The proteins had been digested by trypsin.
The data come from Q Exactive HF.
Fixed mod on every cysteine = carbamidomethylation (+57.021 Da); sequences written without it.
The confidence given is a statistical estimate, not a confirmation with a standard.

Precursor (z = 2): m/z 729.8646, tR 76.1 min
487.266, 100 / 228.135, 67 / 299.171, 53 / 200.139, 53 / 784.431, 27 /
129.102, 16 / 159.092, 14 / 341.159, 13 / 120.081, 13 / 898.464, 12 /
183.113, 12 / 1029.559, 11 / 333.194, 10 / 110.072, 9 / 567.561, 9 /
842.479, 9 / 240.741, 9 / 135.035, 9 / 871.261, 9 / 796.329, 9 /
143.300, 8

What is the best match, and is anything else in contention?
NLAMMNPSLPGWK [99%]

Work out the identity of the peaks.
y4 487.27
b2 228.14
b3 299.17
a2 200.14
y7 784.43
y1-18 129.10
imm(W) 159.09
PGW internal 341.16
y8 898.46
y2 333.19

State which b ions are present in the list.
b2 and b3.

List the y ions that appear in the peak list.
y2, y4, y7 and y8.

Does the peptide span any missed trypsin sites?
None were missed.

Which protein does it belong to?
Phosphoenolpyruvate carboxykinase, cytosolic [GTP] (PCK1, P35558), residues 292 to 304.